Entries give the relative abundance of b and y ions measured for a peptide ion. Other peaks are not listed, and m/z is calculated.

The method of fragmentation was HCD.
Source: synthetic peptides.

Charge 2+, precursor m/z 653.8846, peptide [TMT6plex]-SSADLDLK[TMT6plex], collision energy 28
317.20[100] "b1" / 376.28[190] "y1" / 404.23[60] "b2" / 475.27[70] "b3" / 489.36[999] "y2" /
590.30[599] "b4" / 604.39[70] "y3" / 703.38[70] "b5" / 717.47[410] "y4" / 818.41[789] "b6" /
832.50[80] "y5" / 903.53[70] "y6" / 931.49[90] "b7" / 990.57[90] "y7"

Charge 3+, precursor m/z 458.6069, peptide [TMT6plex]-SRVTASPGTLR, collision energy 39
175.12[999] "y1" / 237.16[310] "b2^2" / 272.17[490] "y5^2" / 286.69[20] "b3^2" / 288.20[70] "y2" /
315.68[40] "y6^2" / 317.20[50] "b1" / 337.21[80] "b4^2" / 372.73[60] "b5^2" / 389.25[60] "y3" /
416.25[250] "b6^2" / 446.27[300] "y4" / 464.77[40] "b7^2" / 493.29[539] "b8^2" / 529.31[40] "y10^2" /
543.32[839] "y5" / 543.81[509] "b9^2" / 600.35[210] "b10^2" / 630.36[290] "y6" / 701.39[200] "y7" /
802.44[170] "y8" / 831.49[70] "b6" / 901.51[80] "y9" / 985.56[30] "b8" / 1086.61[30] "b9"

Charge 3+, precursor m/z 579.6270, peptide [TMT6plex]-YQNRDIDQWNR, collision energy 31
175.12[214] "y1" / 393.23[36] "b1" / 396.22[71] "b4^2" / 453.74[178] "b5^2" / 475.24[36] "y3" /
521.29[71] "b2" / 567.79[999] "b7^2" / 603.30[500] "y4" / 631.82[214] "b8^2" / 718.33[143] "y5" /
724.86[107] "b9^2" / 781.88[214] "b10^2" / 831.41[71] "y6" / 946.44[71] "y7"

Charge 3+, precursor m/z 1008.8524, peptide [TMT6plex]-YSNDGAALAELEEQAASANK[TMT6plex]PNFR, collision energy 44
175.12[150] "y1" / 322.19[50] "y2" / 393.23[250] "b1" / 445.77[10] "y5^2" / 480.27[140] "b2" /
533.28[250] "y4" / 594.31[140] "b3" / 709.34[539] "b4" / 766.36[619] "b5" / 837.39[809] "b6" /
890.54[30] "y5" / 902.48[20] "y14^2" / 908.43[999] "b7" / 1004.58[30] "y6" / 1021.52[220] "b8" /
1075.62[40] "y7" / 1092.55[120] "b9" / 1162.65[70] "y8" / 1221.59[110] "b10" / 1233.69[70] "y9" /
1304.73[80] "y10" / 1432.79[40] "y11" / 1561.83[30] "y12" / 1803.96[20] "y14"

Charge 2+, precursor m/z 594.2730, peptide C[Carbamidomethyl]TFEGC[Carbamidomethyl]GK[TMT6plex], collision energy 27
262.09[320] "b2" / 376.28[130] "y1" / 409.15[150] "b3" / 433.30[470] "y2" / 463.73[150] "y6^2" /
538.20[210] "b4" / 593.33[210] "y3" / 650.35[999] "y4" / 779.39[410] "y5" / 926.46[350] "y6"

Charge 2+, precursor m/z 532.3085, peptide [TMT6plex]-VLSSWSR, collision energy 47
175.12[999] "y1" / 262.15[130] "y2" / 329.24[869] "b1" / 442.32[739] "b2" / 448.23[50] "y3" /
529.35[500] "b3" / 535.26[70] "y4" / 616.39[370] "b4" / 622.29[120] "y5" / 735.38[190] "y6"

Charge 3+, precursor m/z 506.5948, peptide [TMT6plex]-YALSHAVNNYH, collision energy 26
156.08[999] "y1" / 319.14[121] "y2" / 401.23[706] "b5^2" / 427.70[353] "y7^2" / 436.75[908] "b6^2" /
464.27[161] "b2" / 486.28[394] "b7^2" / 543.30[293] "b8^2" / 547.23[272] "y4" / 577.35[232] "b3" /
600.32[888] "b9^2" / 646.29[434] "y5" / 664.39[626] "b4" / 681.85[646] "b10^2" / 717.33[596] "y6"

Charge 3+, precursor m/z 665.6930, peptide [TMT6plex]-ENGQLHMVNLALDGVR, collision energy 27
175.12[74] "y1" / 331.21[333] "y3" / 446.24[37] "y4" / 454.74[999] "b6^2" / 520.26[592] "b7^2" /
559.32[74] "y5" / 569.80[407] "b8^2" / 612.83[259] "y11^2" / 626.82[296] "b9^2" / 630.36[259] "y6" /
658.34[185] "b4" / 669.37[74] "y12^2" / 683.36[296] "b10^2" / 718.88[148] "b11^2" / 743.44[148] "y7" /
771.42[333] "b5" / 775.42[37] "b12^2" / 832.93[222] "b13^2" / 857.48[333] "y8" / 908.48[37] "b6" /
956.55[333] "y9" / 1087.59[222] "y10"

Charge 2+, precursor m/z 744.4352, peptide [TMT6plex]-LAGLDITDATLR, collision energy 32
175.12[310] "y1" / 288.20[30] "y2" / 343.25[480] "b1" / 389.25[20] "y3" / 414.29[290] "b2" /
460.29[999] "y4" / 471.31[110] "b3" / 575.31[30] "y5" / 584.40[100] "b4" / 676.36[40] "y6" /
699.42[649] "b5" / 789.45[539] "y7" / 812.51[150] "b6" / 904.47[120] "y8" / 913.56[70] "b7" /
1017.56[60] "y9" / 1028.58[759] "b8" / 1074.58[280] "y10" / 1099.62[80] "b9" / 1145.62[539] "y11" /
1200.67[120] "b10" / 1313.75[80] "b11"

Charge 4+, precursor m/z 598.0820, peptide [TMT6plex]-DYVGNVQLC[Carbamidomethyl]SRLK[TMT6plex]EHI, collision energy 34
132.10[20] "y1" / 269.16[70] "y2" / 345.20[150] "b1" / 424.57[10] "y8^3" / 462.27[30] "y9^3" /
504.96[20] "y10^3" / 508.26[539] "b2" / 512.83[20] "y6^2" / 537.98[20] "y11^3" / 556.34[100] "y7^2" /
607.33[420] "b3" / 636.36[609] "y8^2" / 664.35[470] "b4" / 664.71[10] "b13^3" / 682.38[20] "y15^3" /
692.90[999] "y9^2" / 707.72[50] "b14^3" / 753.41[30] "b15^3" / 755.46[10] "y4" / 756.93[829] "y10^2" /
761.39[10] "b11^2" / 778.39[769] "b5" / 806.46[160] "y11^2" / 863.49[40] "y12^2" / 868.55[20] "y5" /
877.46[100] "b6" / 892.00[70] "y13^2" / 1005.52[20] "b7"

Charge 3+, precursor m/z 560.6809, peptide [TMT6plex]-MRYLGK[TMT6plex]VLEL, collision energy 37
132.10[235] "y1" / 259.16[352] "b2^2" / 261.14[117] "y2" / 340.69[59] "b3^2" / 361.21[117] "b1" /
425.74[59] "b5^2" / 517.31[999] "b2" / 582.37[59] "y8^2" / 604.37[235] "b6^2" / 653.91[294] "b7^2" /
710.45[176] "b8^2" / 774.97[176] "b9^2" / 850.48[59] "b5" / 887.58[117] "y6" / 1163.72[59] "y8"

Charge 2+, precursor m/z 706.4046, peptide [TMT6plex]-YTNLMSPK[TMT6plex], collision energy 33
376.28[180] "y1" / 393.23[440] "b1" / 473.33[999] "y2" / 494.28[190] "b2" / 560.36[460] "y3" /
608.32[280] "b3" / 691.40[420] "y4" / 721.41[360] "b4" / 804.49[110] "y5" / 852.45[270] "b5" /
918.53[100] "y6" / 939.48[290] "b6" / 1019.58[190] "y7"

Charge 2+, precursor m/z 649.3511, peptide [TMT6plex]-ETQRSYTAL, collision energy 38
132.10[400] "y1" / 203.14[529] "y2" / 304.19[120] "y3" / 359.21[839] "b1" / 372.71[869] "b4^2" /
416.23[400] "b5^2" / 460.26[320] "b2" / 497.76[320] "b6^2" / 548.29[859] "b7^2" / 554.28[20] "y5" /
583.80[999] "b8^2" / 588.32[470] "b3" / 710.38[130] "y6" / 744.42[50] "b4" / 831.45[40] "b5" /
838.44[130] "y7" / 939.49[509] "y8" / 994.52[50] "b6" / 1095.56[70] "b7" / 1166.60[20] "b8"